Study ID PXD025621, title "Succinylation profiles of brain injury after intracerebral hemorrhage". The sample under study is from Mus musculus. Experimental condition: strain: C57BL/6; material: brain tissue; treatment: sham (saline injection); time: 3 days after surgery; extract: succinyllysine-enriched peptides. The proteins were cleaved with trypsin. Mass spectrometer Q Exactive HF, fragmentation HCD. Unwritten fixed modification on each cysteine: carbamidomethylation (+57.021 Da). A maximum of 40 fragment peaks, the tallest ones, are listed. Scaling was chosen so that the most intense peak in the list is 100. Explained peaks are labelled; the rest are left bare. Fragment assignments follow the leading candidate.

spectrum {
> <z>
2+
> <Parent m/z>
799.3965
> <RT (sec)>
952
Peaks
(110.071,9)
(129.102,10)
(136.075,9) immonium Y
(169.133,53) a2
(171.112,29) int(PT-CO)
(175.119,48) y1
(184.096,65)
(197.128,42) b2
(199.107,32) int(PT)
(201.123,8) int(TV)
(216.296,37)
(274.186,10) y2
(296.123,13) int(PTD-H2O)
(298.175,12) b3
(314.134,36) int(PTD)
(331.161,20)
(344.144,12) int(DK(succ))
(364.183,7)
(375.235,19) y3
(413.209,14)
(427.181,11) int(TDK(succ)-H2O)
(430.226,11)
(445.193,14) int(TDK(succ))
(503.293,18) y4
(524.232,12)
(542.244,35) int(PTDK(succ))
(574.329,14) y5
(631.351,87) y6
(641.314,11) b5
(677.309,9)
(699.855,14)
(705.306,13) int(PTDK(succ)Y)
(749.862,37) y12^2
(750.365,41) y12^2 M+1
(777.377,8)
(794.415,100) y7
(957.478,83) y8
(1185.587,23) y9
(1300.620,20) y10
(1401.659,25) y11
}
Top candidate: VPTDK(succ)YYGAQTVR, 0.99
PTMs: succinylation on K5 | Theoretical neutral mass: 1596.7784 Da | Bonds covered: 12 of 12 | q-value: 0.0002 | Organism: Mus musculus | Observed mass: 1596.778 Da